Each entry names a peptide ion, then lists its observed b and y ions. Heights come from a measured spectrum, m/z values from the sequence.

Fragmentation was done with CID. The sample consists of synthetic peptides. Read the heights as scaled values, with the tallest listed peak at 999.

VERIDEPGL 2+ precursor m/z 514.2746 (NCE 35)
189.123(41) [y2]
229.118(22) [b2]
286.176(719) [y3]
307.169(4) [b5 2+]
371.690(7) [b6 2+]
385.219(46) [b3]
400.219(2) [y7 2+]
415.219(77) [y4]
420.217(226) [b7 2+]
448.727(326) [b8 2+]
464.740(2) [y8 2+]
498.303(48) [b4]
530.246(10) [y5]
613.330(162) [b5]
643.330(24) [y6]
742.373(999) [b6]
799.431(50) [y7]
839.426(4) [b7]
896.447(78) [b8]
928.473(6) [y8]

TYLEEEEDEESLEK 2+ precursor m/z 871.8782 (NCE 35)
265.118(158) [b2]
276.155(61) [y2]
378.202(152) [b3]
389.239(93) [y3]
425.195(4) [y7 2+]
476.271(384) [y4]
507.245(190) [b4]
554.238(10) [y9 2+]
605.314(237) [y5]
636.288(164) [b5]
683.281(27) [y11 2+]
734.357(256) [y6]
739.823(999) [y12 2+]
765.330(190) [b6]
821.354(89) [y13 2+]
849.384(615) [y7]
894.373(117) [b7]
978.426(721) [y8]
1009.400(148) [b8]
1107.469(921) [y9]
1138.442(142) [b9]
1236.511(925) [y10]
1267.485(261) [b10]
1354.517(79) [b11]
1365.554(771) [y11]
1467.601(49) [b12]
1478.638(515) [y12]
1596.644(143) [b13]
1641.701(3) [y13]

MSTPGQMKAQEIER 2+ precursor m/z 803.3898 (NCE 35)
304.162(9) [y2]
320.127(3) [b3]
417.180(39) [b4]
417.246(39) [y3]
431.202(2) [b8 2+]
437.243(3) [y7 2+]
474.202(1) [b5]
502.763(5) [y8 2+]
546.288(27) [y4]
566.793(32) [y9 2+]
595.271(51) [b11 2+]
595.303(51) [y10 2+]
602.260(3) [b6]
643.830(999) [y11 2+]
651.813(5) [b12 2+]
674.347(52) [y5]
694.354(136) [y12 2+]
716.334(6) [b13 2+]
733.301(11) [b7]
737.870(49) [y13 2+]
745.384(166) [y6]
861.396(6) [b8]
873.479(118) [y7]
932.433(17) [b9]
1004.519(113) [y8]
1060.491(17) [b10]
1132.578(26) [y9]
1189.534(55) [b11]
1189.599(55) [y10]
1286.652(114) [y11]
1302.618(8) [b12]
1387.700(5) [y12]
1431.661(26) [b13]
1474.732(3) [y13]

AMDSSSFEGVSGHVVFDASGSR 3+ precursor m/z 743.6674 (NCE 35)
239.124(2) [y5 2+]
262.151(1) [y2]
318.112(27) [b3]
319.172(10) [y3]
370.172(7) [y7 2+]
405.144(21) [b4]
406.204(14) [y4]
469.241(3) [y9 2+]
477.242(74) [y5]
492.176(14) [b5]
537.770(18) [y10 2+]
566.281(36) [y11 2+]
579.208(17) [b6]
592.269(24) [y6]
609.797(143) [y12 2+]
646.764(12) [b13 2+]
659.331(23) [y13 2+]
687.842(146) [y14 2+]
726.276(96) [b7]
739.337(12) [y7]
752.363(60) [y15 2+]
819.367(22) [b16 2+]
838.405(54) [y8]
855.319(21) [b8]
869.413(270) [y17 2+]
912.929(250) [y18 2+]
937.474(19) [y9]
956.445(278) [y19 2+]
984.426(6) [b20 2+]
1011.409(26) [b10]
1013.959(999) [y20 2+]
1027.942(4) [b21 2+]
1074.533(3) [y10]
1079.479(4) [y21 2+]
1098.441(7) [b11]
1131.554(4) [y11]
1155.462(1) [b12]
1218.586(7) [y12]
1292.521(1) [b13]
1317.655(1) [y13]
1374.676(1) [y14]
1391.590(1) [b14]
1650.787(1) [y16]

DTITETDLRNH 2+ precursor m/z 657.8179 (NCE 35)
217.082(67) [b2]
270.120(139) [y2]
327.670(4) [y5 2+]
330.166(60) [b3]
378.193(50) [y6 2+]
426.221(281) [y3]
431.214(160) [b4]
442.715(66) [y7 2+]
493.239(719) [y8 2+]
523.262(28) [b9 2+]
539.305(999) [y4]
549.781(583) [y9 2+]
560.256(90) [b5]
580.283(17) [b10 2+]
600.304(415) [y10 2+]
654.332(2) [y5]
661.304(10) [b6]
755.379(757) [y6]
776.331(114) [b7]
884.422(546) [y7]
889.415(31) [b8]
985.470(724) [y8]
1045.516(258) [b9]
1098.554(65) [y9]
1159.559(338) [b10]

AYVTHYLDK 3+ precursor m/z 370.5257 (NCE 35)
131.574(1) [y2 2+]
235.108(413) [b2]
262.140(7) [y2]
286.645(14) [b5 2+]
334.176(44) [b3]
375.224(9) [y3]
424.719(2) [b7 2+]
438.235(999) [y7 2+]
482.232(24) [b8 2+]
519.766(410) [y8 2+]
538.287(40) [y4]
572.283(3) [b5]
675.346(55) [y5]
735.346(1) [b6]
776.394(18) [y6]
848.430(1) [b7]
875.462(1) [y7]
963.457(1) [b8]

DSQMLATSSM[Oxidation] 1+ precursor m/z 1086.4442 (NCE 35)
331.125(5) [b3]
340.117(19) [y3]
441.165(152) [y4]
462.165(31) [b4]
512.202(267) [y5]
575.249(136) [b5]
625.286(211) [y6]
646.286(671) [b6]
747.334(999) [b7]
756.327(167) [y7]
834.366(616) [b8]
884.385(108) [y8]
921.398(338) [b9]
971.417(87) [y9]